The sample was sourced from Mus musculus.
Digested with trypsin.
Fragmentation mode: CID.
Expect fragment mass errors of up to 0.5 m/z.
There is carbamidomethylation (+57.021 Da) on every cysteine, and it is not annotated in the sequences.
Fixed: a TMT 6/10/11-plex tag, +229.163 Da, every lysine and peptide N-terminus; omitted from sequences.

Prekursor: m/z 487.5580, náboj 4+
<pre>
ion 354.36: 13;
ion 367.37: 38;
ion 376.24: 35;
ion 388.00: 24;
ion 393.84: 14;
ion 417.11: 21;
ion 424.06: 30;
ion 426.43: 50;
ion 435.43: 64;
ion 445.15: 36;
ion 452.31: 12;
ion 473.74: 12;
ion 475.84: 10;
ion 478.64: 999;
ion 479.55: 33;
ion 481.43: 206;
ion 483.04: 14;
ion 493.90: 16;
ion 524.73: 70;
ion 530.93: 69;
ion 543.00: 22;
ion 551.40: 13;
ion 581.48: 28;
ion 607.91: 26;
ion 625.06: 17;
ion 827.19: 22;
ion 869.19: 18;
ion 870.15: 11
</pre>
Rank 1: QIDLSTVDLKK (0.99)
PTMs: only the fixed ones
Molecular formula: C79[13C]12H158N17[15N]3O25
Calculated monoisotopic mass: 1946.2021 Da
Mass error: +0.4 ppm
Share of listed intensity explained: 23%
Backbone bonds with an ion: 6 of 10
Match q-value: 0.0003
Protein's organism: Mus musculus
Order not fixed by the main ion series: Q1-L4, T6-V7
What each peak is:
mz,ion
376.24,y1
367.37,y2++
424.06,y3++
481.43,y4++
581.48,y6++
417.11,y7+++
607.91,b9++
435.43,b6-H2O++